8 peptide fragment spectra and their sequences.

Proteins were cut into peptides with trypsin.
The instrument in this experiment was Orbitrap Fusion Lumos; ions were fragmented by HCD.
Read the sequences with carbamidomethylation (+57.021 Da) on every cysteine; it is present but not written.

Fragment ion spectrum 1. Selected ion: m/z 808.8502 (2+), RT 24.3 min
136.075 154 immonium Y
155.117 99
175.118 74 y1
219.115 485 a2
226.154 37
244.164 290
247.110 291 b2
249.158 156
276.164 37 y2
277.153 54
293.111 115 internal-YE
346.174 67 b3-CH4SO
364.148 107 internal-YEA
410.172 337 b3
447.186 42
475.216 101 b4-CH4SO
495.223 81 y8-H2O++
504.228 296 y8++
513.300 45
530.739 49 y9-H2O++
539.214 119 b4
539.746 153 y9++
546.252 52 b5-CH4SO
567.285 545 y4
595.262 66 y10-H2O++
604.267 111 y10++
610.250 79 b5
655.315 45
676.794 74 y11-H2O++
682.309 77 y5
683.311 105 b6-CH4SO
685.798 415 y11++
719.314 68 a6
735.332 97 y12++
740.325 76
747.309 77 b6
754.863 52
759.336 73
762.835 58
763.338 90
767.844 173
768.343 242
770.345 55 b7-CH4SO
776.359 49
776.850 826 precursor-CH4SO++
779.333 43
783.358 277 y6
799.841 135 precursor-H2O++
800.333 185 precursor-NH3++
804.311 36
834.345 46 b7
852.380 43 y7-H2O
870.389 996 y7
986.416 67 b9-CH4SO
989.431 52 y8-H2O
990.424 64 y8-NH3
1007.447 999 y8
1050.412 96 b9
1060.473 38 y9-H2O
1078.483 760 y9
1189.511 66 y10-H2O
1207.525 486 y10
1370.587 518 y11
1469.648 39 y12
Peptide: M(ox)VYEAHSTDYQTR
Confidence: confident
Competing matches: none found
Theoretical neutral mass: 1615.6937 Da; Cleavages seen: 11 of 12; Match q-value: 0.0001; Measured neutral mass: 1615.686 Da; Order not fixed by the main ion series: Y10-Q11

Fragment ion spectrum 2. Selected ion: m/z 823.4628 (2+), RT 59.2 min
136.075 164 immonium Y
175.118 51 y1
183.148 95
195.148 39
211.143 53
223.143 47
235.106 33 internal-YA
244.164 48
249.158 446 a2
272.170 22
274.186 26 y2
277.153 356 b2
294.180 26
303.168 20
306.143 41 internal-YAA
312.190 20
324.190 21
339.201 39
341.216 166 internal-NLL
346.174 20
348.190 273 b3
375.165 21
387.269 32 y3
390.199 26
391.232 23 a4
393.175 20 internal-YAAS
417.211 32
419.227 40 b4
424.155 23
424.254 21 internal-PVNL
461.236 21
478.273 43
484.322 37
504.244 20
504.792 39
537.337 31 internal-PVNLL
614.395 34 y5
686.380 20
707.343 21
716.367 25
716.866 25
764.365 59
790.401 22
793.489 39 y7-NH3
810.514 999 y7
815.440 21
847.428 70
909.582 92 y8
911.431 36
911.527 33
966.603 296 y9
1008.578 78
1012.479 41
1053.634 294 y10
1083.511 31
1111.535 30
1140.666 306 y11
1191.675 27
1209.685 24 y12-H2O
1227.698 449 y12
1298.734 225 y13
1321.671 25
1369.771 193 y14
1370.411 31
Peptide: LYAASSSGVPVNLLVR
Confidence: confident
Competing matches: none found
Theoretical neutral mass: 1644.9199 Da; Cleavages seen: 12 of 15; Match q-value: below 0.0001; Measured neutral mass: 1644.911 Da; Order not fixed by the main ion series: L1-Y2, P10-V11, N12-L13

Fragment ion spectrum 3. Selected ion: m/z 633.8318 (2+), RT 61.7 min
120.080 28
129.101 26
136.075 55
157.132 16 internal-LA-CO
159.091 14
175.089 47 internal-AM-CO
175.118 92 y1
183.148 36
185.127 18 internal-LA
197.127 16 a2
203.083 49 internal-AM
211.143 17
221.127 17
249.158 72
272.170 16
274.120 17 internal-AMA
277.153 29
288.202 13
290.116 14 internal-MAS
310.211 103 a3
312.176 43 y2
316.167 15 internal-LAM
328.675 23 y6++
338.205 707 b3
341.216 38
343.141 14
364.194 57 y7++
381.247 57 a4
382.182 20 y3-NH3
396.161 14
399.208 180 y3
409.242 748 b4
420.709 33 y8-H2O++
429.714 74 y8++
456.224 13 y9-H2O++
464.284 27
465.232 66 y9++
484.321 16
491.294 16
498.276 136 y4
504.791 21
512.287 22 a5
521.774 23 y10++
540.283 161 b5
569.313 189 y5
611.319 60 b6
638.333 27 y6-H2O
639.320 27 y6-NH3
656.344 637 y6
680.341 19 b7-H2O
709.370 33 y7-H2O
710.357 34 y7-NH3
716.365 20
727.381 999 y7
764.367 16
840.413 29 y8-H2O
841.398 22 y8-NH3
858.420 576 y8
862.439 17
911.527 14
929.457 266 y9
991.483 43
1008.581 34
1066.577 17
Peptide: (pyro)-QLLAMASAVSHR
Confidence: confident
Competing matches: none found
Theoretical neutral mass: 1265.6550 Da; Cleavages seen: 10 of 11; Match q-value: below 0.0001; Measured neutral mass: 1265.649 Da; Order not fixed by the main ion series: Q1-L2

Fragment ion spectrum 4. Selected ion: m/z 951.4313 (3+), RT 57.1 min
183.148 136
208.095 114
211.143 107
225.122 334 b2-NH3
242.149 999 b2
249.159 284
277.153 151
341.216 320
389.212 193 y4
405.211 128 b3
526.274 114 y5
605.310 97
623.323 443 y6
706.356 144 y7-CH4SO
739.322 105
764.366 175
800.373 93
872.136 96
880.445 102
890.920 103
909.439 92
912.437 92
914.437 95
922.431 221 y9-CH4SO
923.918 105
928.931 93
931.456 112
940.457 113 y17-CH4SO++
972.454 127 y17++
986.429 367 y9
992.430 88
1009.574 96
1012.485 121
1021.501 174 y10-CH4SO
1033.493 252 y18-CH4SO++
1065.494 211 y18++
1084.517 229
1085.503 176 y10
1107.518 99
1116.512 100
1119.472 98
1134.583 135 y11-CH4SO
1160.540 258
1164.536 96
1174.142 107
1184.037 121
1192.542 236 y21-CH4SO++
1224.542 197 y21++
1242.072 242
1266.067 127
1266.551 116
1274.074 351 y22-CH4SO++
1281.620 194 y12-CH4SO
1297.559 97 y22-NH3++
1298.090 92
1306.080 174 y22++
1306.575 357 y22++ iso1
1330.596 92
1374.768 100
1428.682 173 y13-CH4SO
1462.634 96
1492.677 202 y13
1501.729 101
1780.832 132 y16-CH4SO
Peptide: LQYGCTWVNTHFM(ox)LVSEM(ox)PHGGQK
Confidence: fairly confident
Competing matches: none found
Theoretical neutral mass: 2851.2880 Da; Cleavages seen: 10 of 23; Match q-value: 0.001; Measured neutral mass: 2851.272 Da; Order not fixed by the main ion series: L1-Q2, G4-T6, V8-H11, F12-L14, S16-M18, G21-K24

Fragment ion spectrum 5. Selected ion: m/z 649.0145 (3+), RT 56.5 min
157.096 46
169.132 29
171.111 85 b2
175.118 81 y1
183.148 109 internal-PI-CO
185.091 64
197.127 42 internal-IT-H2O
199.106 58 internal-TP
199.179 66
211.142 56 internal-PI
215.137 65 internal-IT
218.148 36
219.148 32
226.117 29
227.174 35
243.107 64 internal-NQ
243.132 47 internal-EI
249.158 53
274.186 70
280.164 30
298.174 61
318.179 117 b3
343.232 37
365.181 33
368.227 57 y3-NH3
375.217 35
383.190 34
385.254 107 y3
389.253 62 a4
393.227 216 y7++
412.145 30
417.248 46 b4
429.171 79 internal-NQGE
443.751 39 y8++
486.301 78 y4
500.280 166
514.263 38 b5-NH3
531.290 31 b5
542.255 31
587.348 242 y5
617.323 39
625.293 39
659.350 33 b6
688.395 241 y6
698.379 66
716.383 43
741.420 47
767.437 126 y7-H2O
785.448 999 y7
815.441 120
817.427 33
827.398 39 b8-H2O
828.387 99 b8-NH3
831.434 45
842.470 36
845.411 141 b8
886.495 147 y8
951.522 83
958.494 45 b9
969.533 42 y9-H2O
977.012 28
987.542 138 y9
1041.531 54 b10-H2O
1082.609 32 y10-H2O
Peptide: LGFVNQGEITTPTTTPIR
Confidence: confident
Competing matches: none found
Theoretical neutral mass: 1944.0316 Da; Cleavages seen: 14 of 17; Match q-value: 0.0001; Measured neutral mass: 1944.022 Da; Order not fixed by the main ion series: L1-G2, G7-E8, P16-I17

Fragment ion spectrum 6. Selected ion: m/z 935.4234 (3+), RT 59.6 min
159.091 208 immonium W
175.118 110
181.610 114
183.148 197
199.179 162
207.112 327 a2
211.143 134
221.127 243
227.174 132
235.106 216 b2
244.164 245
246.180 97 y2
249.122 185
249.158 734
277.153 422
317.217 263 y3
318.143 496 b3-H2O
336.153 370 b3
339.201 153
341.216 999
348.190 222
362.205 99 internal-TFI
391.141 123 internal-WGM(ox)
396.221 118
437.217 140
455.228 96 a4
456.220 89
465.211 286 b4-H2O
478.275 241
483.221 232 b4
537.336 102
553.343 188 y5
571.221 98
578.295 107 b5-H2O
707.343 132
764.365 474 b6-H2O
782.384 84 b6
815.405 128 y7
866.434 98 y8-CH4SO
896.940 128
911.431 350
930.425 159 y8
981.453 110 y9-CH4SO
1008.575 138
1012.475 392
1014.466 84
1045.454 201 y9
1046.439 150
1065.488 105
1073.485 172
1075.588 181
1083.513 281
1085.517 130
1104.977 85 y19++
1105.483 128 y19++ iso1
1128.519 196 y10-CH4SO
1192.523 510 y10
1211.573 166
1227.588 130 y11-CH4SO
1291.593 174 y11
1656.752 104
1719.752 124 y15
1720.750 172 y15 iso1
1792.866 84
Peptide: AYTFIWGM(ox)VGENQVFDDM(ox)DHVAVK
Confidence: confident
Competing matches: none found
Theoretical neutral mass: 2803.2622 Da; Cleavages seen: 14 of 23; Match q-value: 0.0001; Measured neutral mass: 2803.248 Da; Order not fixed by the main ion series: A1-Y2, G7-V9, G10-Q13, M18-D19, H20-V21, V23-K24

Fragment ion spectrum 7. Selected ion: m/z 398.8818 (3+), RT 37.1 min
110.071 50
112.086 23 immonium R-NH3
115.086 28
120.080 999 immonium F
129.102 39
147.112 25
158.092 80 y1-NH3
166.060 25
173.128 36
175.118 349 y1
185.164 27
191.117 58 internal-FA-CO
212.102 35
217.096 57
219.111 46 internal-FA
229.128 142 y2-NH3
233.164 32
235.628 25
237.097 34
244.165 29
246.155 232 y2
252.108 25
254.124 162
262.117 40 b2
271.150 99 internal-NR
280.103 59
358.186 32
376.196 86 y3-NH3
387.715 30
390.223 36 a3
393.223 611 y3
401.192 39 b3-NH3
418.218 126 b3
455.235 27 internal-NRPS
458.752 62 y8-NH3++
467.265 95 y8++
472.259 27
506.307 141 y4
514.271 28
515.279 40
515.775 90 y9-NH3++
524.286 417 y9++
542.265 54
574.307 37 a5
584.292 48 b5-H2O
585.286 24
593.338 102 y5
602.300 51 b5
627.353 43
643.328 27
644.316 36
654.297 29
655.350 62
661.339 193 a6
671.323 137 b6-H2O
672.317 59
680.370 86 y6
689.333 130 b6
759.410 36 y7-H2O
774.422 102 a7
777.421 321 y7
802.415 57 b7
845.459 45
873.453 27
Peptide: FNRPSSLFAR
Confidence: confident
Competing matches: none found
Theoretical neutral mass: 1193.6305 Da; Cleavages seen: 9 of 9; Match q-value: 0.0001; Measured neutral mass: 1193.624 Da; Order not fixed by the main ion series: none

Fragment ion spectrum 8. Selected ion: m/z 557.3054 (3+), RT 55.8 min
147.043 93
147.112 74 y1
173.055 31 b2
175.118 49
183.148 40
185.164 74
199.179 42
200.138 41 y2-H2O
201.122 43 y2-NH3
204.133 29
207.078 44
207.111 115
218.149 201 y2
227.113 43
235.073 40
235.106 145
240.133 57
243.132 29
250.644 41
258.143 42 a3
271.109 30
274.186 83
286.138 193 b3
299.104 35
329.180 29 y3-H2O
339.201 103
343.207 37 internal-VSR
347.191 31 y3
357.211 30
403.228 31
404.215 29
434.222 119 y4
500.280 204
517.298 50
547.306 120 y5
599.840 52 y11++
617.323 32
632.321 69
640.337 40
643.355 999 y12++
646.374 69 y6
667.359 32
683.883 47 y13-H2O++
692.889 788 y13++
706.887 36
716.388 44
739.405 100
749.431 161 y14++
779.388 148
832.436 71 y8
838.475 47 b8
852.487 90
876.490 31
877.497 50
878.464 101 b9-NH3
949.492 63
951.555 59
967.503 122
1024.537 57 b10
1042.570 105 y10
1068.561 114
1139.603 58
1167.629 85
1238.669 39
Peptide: GDLVSRPIGEVLSEAK
Confidence: confident
Competing matches: none found
Theoretical neutral mass: 1668.9046 Da; Cleavages seen: 12 of 15; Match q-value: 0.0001; Measured neutral mass: 1668.894 Da; Order not fixed by the main ion series: G1-D2, P7-I8, G9-E10